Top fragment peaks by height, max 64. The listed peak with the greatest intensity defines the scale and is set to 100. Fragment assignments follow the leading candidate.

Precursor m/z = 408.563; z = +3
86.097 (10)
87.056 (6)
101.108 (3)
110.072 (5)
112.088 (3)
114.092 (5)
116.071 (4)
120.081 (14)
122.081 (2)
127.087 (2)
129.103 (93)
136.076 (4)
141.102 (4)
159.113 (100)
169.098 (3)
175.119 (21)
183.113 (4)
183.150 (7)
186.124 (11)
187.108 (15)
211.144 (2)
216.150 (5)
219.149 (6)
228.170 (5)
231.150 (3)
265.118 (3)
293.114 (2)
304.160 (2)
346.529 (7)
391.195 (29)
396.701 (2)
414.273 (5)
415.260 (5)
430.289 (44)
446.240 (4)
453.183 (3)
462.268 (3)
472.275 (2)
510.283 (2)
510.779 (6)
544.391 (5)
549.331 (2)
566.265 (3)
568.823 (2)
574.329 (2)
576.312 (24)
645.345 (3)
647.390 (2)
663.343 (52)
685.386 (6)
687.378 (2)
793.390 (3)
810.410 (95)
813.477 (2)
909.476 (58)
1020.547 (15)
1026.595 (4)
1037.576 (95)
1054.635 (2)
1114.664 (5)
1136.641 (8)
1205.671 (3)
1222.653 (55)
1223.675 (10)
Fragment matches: 101.108 = imm. K; 112.088 = imm. R-NH3; 120.081 = imm. F; 159.113 = a2; 169.098 = b2-H2O; 175.119 = y1; 186.124 = internal-GK; 187.108 = b2; 228.170 = internal-VK; 304.160 = y2; 346.529 = y9^3; 391.195 = y3; 396.701 = y7-H2O^2; 414.273 = b4; 446.240 = y8-H2O^2; 510.283 = y9-H2O^2; 510.779 = y9-NH3^2; 568.823 = y10^2; 576.312 = y5; 663.343 = y6; 687.378 = b7-H2O; 793.390 = y7-NH3; 810.410 = y7; 909.476 = y8; 1020.547 = y9-NH3; 1037.576 = y9; 1136.641 = y10; 1223.675 = prec
Peptide call: SVKVFSGKSER (99%)
PTMs: none
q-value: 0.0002
Measured neutral mass: 1222.667 Da
Order not fixed by the main ion series: G7-K8

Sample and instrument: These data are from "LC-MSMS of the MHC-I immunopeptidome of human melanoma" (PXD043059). Derived from Homo sapiens. Sample conditions: extract: MHC class I immunoprecipitated peptides. No digest: the peptides were measured without adding a protease. The data come from orbitrap.